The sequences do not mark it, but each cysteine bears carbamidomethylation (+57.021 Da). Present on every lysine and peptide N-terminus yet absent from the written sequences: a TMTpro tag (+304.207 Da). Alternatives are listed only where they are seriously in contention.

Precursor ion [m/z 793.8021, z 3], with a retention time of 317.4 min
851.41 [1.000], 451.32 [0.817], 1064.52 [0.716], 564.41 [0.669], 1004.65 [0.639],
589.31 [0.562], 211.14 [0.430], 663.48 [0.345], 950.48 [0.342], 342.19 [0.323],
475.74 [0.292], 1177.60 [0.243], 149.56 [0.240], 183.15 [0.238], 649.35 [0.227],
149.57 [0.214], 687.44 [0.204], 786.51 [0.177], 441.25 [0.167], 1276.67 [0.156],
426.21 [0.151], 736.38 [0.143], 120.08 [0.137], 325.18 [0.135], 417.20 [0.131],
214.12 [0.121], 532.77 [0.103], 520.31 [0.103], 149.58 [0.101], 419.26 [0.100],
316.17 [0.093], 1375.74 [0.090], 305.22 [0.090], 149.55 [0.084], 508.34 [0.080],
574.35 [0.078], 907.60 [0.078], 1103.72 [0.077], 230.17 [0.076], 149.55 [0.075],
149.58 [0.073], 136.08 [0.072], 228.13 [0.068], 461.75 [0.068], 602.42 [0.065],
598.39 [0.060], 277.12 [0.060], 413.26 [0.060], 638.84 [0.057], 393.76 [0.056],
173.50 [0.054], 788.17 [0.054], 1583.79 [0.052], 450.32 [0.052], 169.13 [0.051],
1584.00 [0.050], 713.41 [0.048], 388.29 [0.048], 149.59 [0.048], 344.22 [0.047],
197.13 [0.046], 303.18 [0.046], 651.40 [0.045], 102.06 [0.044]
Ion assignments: y1 +K = 451.32 | y2 +I = 564.41 | y3 +V = 663.48 | y5 +LM = 907.60 | y6 +P = 1004.65 | y7 +V = 1103.72 | b1 +N = 419.26 | b2 +T = 520.31 | b3 +E = 649.35 | b4 +S = 736.38 | b5 +D = 851.41 | b6 +V = 950.48 | b7 +N = 1064.52 | b8 +L = 1177.60 | b9 +V = 1276.67 | b10 +V = 1375.74 | int. VP-CO = 169.13 | int. PL-CO = 183.15 | int. VP = 197.13 | int. PL = 211.14 | int. VN = 214.12 | int. NL = 228.13 | int. PLM = 342.19 | int. VPLM = 441.25 | immonium E = 102.06 | tag ion = 305.22
Sequence: NTESDVNLVVPLMVIK
Conf.: secure, 99%
Calculated mass: 2378.3740 Da
Share of listed intensity explained: 64%
Bond coverage: 14 of 15
From protein: Cap-specific mRNA (nucleoside-2'-O-)-methyltransferase 1 (Cmtr1, Q9DBC3)
Location: 471-486
Taxon: Mus musculus
Observed mass: 2378.384 Da
Stretches of unproven order: L12-M13

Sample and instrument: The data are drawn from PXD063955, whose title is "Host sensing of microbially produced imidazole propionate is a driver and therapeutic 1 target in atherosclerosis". The sample originates from Mus musculus. Proteolysis was carried out with trypsin. Note that the data were acquired on Orbitrap Fusion with HCD fragmentation.